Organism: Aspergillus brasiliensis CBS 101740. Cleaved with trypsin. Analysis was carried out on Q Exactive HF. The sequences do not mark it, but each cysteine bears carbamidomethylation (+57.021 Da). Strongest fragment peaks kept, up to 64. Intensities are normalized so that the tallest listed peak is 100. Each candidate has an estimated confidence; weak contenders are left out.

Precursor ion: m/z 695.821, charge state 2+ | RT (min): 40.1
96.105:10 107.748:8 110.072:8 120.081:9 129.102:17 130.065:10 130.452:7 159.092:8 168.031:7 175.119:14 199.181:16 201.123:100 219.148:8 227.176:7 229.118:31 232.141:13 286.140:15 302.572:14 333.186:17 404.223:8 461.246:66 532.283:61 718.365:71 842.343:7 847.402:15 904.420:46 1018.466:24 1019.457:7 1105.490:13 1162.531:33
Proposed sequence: DLGSNGEWAGATGR
P(correct): 99%
PTMs: none
Calculated monoisotopic mass: 1389.6273 Da
Matched intensity: 81%
Bonds covered: 12 of 13
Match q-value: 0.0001
Protein: Jacalin-type lectin domain-containing protein (ASPBRDRAFT_59581, A0A1L9U538)
Position in protein: 124-137
Species: Aspergillus brasiliensis
Observed mass: 1389.627 Da
Matched peaks: a2 = 201.123 | y7 = 718.365 | y5 = 461.246 | y6 = 532.283 | y9 = 904.420 | y12 = 1162.531 | b2 = 229.118 | y10 = 1018.466 | y3 = 333.186 | b3 = 286.140 | y8 = 847.402 | y1 = 175.119 | y2 = 232.141 | y11 = 1105.490 | y4 = 404.223 | imm. W = 159.092 | b8-NH3 = 842.343